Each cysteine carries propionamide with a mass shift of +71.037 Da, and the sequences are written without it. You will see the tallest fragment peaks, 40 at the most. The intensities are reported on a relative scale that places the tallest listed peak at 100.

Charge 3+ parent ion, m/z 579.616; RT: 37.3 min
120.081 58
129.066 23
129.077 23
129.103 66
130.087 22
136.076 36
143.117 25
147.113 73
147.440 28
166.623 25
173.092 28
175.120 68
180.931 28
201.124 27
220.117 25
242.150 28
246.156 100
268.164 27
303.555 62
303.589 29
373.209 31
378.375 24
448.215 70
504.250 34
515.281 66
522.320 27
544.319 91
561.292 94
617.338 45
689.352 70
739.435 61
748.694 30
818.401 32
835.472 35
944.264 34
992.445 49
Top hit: M[Oxidation]KLDIQCEQLSDAR (prob. 99%)
Theoretical neutral mass: 1735.8233 Da
Stretches of unproven order: M1-D4, S11-D12
Marked peaks:
120.081 58 ?
129.066 23 ?
129.077 23 ?
129.103 66 ?
130.087 22 ?
136.076 36 ?
143.117 25 ?
147.113 73 ?
147.440 28 ?
166.623 25 ?
173.092 28 ?
175.120 68 y1
180.931 28 ?
201.124 27 ?
220.117 25 ?
242.150 28 ?
246.156 100 y2
268.164 27 ?
303.555 62 ?
303.589 29 ?
373.209 31 ?
378.375 24 ?
448.215 70 y4
504.250 34 b4
515.281 66 ?
522.320 27 ?
544.319 91 ?
561.292 94 y5
617.338 45 b5
689.352 70 y6
739.435 61 ?
748.694 30 ?
818.401 32 y7
835.472 35 ?
944.264 34 ?
992.445 49 y8

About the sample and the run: The specimen is from Bos taurus. The sample: strain: German Holstein; material: kidney cortex and medulla; medium: total mixed ration, 15% crude protein. Protease for the digest: trypsin. The instrument was Q Exactive HF.